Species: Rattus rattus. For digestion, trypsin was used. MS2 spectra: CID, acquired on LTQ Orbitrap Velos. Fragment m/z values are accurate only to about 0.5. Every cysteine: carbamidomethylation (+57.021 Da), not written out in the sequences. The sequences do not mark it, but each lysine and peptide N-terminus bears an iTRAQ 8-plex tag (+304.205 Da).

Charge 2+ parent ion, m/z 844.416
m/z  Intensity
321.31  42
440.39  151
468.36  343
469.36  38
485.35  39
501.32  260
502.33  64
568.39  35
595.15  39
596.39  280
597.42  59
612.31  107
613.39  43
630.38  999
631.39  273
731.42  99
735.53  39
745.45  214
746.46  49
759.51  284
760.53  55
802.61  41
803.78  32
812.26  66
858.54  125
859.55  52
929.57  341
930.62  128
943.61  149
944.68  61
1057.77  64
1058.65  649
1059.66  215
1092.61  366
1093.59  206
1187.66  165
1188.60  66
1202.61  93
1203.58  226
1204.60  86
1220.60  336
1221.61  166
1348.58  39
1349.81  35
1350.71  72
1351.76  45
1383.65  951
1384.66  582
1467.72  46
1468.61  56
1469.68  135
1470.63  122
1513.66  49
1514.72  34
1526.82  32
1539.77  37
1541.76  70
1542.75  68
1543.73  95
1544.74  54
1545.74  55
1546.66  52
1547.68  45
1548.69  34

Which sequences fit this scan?
YQYAIDEYYR
Conf.: secure

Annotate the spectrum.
[(321.31, "y2-NH3"), (440.39, "a1"), (468.36, "b1"), (469.36, "b1 isotope"), (501.32, "y3"), (502.33, "y3 isotope"), (568.39, "a2"), (596.39, "b2"), (597.42, "b2 isotope"), (612.31, "y4-H2O"), (630.38, "y4"), (631.39, "y4 isotope"), (731.42, "a3"), (745.45, "y5"), (746.46, "y5 isotope"), (759.51, "b3"), (760.53, "b3 isotope"), (802.61, "a4"), (858.54, "y6"), (859.55, "y6 isotope"), (929.57, "y7"), (930.62, "y7 isotope"), (943.61, "b5"), (944.68, "b5 isotope"), (1058.65, "b6"), (1059.66, "b6 isotope"), (1092.61, "y8"), (1093.59, "y8 isotope"), (1187.66, "b7"), (1188.60, "b7 isotope"), (1202.61, "y9-H2O"), (1203.58, "y9-NH3"), (1204.60, "y9-NH3 isotope"), (1220.60, "y9"), (1221.61, "y9 isotope"), (1350.71, "b8"), (1351.76, "b8 isotope"), (1513.66, "b9"), (1514.72, "b9 isotope")]

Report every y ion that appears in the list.
y3, y4, y5, y6, y7, y8 and y9.

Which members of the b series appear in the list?
b1, b2, b3, b5, b6, b7, b8 and b9.

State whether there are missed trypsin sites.
Count: 0.

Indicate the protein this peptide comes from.
Family with sequence similarity 177, member A1 (Fam177a1, A0ABK0LN17, Rattus norvegicus), residues 128 to 137; it is shared, with other genes numbering 1.